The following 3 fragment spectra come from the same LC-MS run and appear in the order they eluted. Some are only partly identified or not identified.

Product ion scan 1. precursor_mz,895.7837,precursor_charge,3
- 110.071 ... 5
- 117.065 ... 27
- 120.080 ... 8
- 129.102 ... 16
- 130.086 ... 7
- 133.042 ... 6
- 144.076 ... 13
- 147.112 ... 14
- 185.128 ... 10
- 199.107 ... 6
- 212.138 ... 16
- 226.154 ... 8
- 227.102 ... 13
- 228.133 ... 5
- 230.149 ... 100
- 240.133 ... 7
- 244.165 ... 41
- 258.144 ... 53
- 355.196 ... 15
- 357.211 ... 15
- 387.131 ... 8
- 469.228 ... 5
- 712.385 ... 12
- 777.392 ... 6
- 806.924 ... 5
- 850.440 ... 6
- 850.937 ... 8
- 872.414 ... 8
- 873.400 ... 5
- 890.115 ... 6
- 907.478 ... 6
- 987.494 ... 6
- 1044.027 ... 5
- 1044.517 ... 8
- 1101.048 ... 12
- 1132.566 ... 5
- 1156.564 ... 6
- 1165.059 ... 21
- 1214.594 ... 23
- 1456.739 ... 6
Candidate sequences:
1) [Carbamidomethyl]-SLVQNNC[Carbamidomethyl]LSRPNIFLC[Carbamidomethyl]PEIEPK, probability 70%
Neutral mass: 2684.329 Da
Peak labels:
- 110.071 ... 5 <?>
- 117.065 ... 27 <a_1>
- 120.080 ... 8 <imm. F>
- 129.102 ... 16 <y_1-H2O>
- 130.086 ... 7 <y_1-NH3>
- 133.042 ... 6 <imm. C(cam)>
- 144.076 ... 13 <?>
- 147.112 ... 14 <y_1>
- 185.128 ... 10 <?>
- 199.107 ... 6 <internal-PE-CO>
- 212.138 ... 16 <?>
- 226.154 ... 8 <y_2-H2O>
- 227.102 ... 13 <internal-PE>
- 228.133 ... 5 <internal-VQ>
- 230.149 ... 100 <a_2>
- 240.133 ... 7 <b_2-H2O>
- 244.165 ... 41 <y_2>
- 258.144 ... 53 <b_2>
- 355.196 ... 15 <y_3-H2O>
- 357.211 ... 15 <b_3>
- 387.131 ... 8 <internal-C[Carbamidomethyl]PE>
- 469.228 ... 5 <internal-PEIE>
- 712.385 ... 12 <y_6>
- 777.392 ... 6 <b_13(2+)>
- 806.924 ... 5 <y_13(2+)>
- 850.440 ... 6 <y_14(2+)>
- 850.937 ... 8 <b_14(2+)>
- 872.414 ... 8 <y_7>
- 873.400 ... 5 <?>
- 890.115 ... 6 <prec-NH3(3+)>
- 907.478 ... 6 <b_15(2+)>
- 987.494 ... 6 <b_16(2+)>
- 1044.027 ... 5 <y_17(2+)>
- 1044.517 ... 8 <?>
- 1101.048 ... 12 <y_18(2+)>
- 1132.566 ... 5 <y_9>
- 1156.564 ... 6 <y_19-NH3(2+)>
- 1165.059 ... 21 <y_19(2+)>
- 1214.594 ... 23 <y_20(2+)>
- 1456.739 ... 6 <y_12>

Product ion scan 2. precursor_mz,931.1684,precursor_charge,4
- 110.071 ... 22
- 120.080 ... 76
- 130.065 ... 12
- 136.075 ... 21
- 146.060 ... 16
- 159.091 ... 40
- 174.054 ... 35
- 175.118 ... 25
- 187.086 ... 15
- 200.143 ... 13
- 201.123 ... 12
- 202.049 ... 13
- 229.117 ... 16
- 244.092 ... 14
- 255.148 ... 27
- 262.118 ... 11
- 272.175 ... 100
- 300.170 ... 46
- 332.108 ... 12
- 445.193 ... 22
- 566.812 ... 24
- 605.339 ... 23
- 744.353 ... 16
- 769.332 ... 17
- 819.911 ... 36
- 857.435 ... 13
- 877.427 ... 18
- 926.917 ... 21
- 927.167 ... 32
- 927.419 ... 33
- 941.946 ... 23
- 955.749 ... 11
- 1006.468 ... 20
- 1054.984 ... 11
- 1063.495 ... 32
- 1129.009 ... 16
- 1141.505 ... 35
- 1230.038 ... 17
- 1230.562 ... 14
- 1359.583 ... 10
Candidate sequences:
1) WILDTDIFNEW[Dioxidation]MNEEDYEVDENRKPVSFR, probability 40%
Neutral mass: 3720.644 Da
Peak labels:
- 110.071 ... 22 <?>
- 120.080 ... 76 <imm. F>
- 130.065 ... 12 <?>
- 136.075 ... 21 <imm. Y>
- 146.060 ... 16 <?>
- 159.091 ... 40 <imm. W>
- 174.054 ... 35 <?>
- 175.118 ... 25 <y_1>
- 187.086 ... 15 <?>
- 200.143 ... 13 <?>
- 201.123 ... 12 <internal-LD-CO>
- 202.049 ... 13 <?>
- 229.117 ... 16 <internal-LD>
- 244.092 ... 14 <internal-NE>
- 255.148 ... 27 <?>
- 262.118 ... 11 <internal-FN>
- 272.175 ... 100 <a_2>
- 300.170 ... 46 <b_2>
- 332.108 ... 12 <internal-DTD>
- 445.193 ... 22 <internal-LDTD>
- 566.812 ... 24 <y_9(2+)>
- 605.339 ... 23 <y_5>
- 744.353 ... 16 <b_6>
- 769.332 ... 17 <?>
- 819.911 ... 36 <y_13(2+)>
- 857.435 ... 13 <b_7>
- 877.427 ... 18 <y_14(2+)>
- 926.917 ... 21 <prec-NH3(4+)>
- 927.167 ... 32 <prec-NH3(4+) isotope>
- 927.419 ... 33 <prec-NH3(4+) 2nd isotope>
- 941.946 ... 23 <y_15(2+)>
- 955.749 ... 11 <y_22(3+)>
- 1006.468 ... 20 <y_16(2+)>
- 1054.984 ... 11 <y_17-NH3(2+)>
- 1063.495 ... 32 <y_17(2+)>
- 1129.009 ... 16 <y_18(2+)>
- 1141.505 ... 35 <y_27(3+)>
- 1230.038 ... 17 <?>
- 1230.562 ... 14 <b_10-NH3>
- 1359.583 ... 10 <y_21(2+)>

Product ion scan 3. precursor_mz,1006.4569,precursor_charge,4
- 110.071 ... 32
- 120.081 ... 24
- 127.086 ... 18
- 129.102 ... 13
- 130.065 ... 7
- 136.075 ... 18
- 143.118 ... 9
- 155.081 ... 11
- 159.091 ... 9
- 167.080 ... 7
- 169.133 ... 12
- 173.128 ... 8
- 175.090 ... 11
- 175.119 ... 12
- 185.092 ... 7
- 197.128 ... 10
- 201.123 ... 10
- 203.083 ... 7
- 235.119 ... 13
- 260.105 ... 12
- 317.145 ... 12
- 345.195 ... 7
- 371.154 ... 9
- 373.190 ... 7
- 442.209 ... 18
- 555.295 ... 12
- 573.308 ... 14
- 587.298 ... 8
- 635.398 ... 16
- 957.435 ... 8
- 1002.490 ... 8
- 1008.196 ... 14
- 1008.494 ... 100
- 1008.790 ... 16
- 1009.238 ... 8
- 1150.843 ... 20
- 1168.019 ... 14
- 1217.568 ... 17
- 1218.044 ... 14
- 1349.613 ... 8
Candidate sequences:
1) AMGISIPSPVMEN[Deamidated]NFVDLTEDTEEPKKTDVAEC[Carbamidomethyl]GPGGS, probability 20%
2) AMGISIPSPVMENN[Deamidated]FVDLTEDTEEPKKTDVAEC[Carbamidomethyl]GPGGS, probability 15%
3) AMGISIPSPVMENNFVDLTEDTEEPKKTDVAEC[Carbamidomethyl]GPGGS picked at isotope +1, probability 15%
Neutral mass: 4021.798 Da
Peak labels (first sequence):
- 110.071 ... 32 <?>
- 120.081 ... 24 <imm. F>
- 127.086 ... 18 <?>
- 129.102 ... 13 <?>
- 130.065 ... 7 <?>
- 136.075 ... 18 <?>
- 143.118 ... 9 <?>
- 155.081 ... 11 <?>
- 159.091 ... 9 <?>
- 167.080 ... 7 <?>
- 169.133 ... 12 <?>
- 173.128 ... 8 <?>
- 175.090 ... 11 <a_2>
- 175.119 ... 12 <?>
- 185.092 ... 7 <?>
- 197.128 ... 10 <?>
- 201.123 ... 10 <?>
- 203.083 ... 7 <b_2>
- 235.119 ... 13 <?>
- 260.105 ... 12 <b_3>
- 317.145 ... 12 <y_4>
- 345.195 ... 7 <a_4>
- 371.154 ... 9 <?>
- 373.190 ... 7 <b_4>
- 442.209 ... 18 <b_5-H2O>
- 555.295 ... 12 <b_6-H2O>
- 573.308 ... 14 <b_6>
- 587.298 ... 8 <?>
- 635.398 ... 16 <?>
- 957.435 ... 8 <?>
- 1002.490 ... 8 <?>
- 1008.196 ... 14 <?>
- 1008.494 ... 100 <?>
- 1008.790 ... 16 <?>
- 1009.238 ... 8 <?>
- 1150.843 ... 20 <y_32(3+)>
- 1168.019 ... 14 <y_22(2+)>
- 1217.568 ... 17 <y_23(2+)>
- 1218.044 ... 14 <?>
- 1349.613 ... 8 <?>

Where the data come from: Species sampled: Homo sapiens. The sample: strain: Expi293F; material: purified recombinant PBAF complex bound to acetylated nucleosome; treatment: DSS cross-linking with ADP-BeF3. Protein cleavage by trypsin. Note that the data were acquired on Q Exactive with HCD fragmentation.